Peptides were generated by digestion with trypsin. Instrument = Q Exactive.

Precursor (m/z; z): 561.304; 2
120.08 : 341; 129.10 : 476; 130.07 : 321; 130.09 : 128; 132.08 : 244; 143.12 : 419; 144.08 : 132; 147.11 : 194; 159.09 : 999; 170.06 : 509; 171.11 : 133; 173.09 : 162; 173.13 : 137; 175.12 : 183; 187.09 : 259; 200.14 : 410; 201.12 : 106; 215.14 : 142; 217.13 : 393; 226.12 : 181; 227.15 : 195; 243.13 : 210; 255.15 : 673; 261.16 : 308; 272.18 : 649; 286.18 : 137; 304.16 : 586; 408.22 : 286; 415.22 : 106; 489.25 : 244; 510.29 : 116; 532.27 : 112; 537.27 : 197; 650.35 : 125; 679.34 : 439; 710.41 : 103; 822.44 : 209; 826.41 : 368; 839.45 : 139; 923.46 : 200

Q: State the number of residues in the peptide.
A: The peptide is 9 residues long.

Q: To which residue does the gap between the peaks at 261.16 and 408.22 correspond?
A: Peak-to-peak difference 147.06; matches phenylalanine (F), residue mass 147.07.

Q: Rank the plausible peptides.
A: WLTAIEFNK, probability 99%

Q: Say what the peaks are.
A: 147.11 = y1, 261.16 = y2, 408.22 = y3, 537.27 = y4, 650.35 = y5, 822.44 = y7, 129.10 = y1-H2O, 130.09 = y1-NH3, 272.18 = a2, 286.18 = LTA internal, 415.22 = TAIE internal, 120.08 = imm. F, 159.09 = imm. W

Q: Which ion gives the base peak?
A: At m/z 159.09: imm. W, corresponding to the immonium ion of tryptophan.

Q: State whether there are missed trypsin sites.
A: No missed cleavages.

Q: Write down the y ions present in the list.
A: y1, y2, y3, y4, y5 and y7.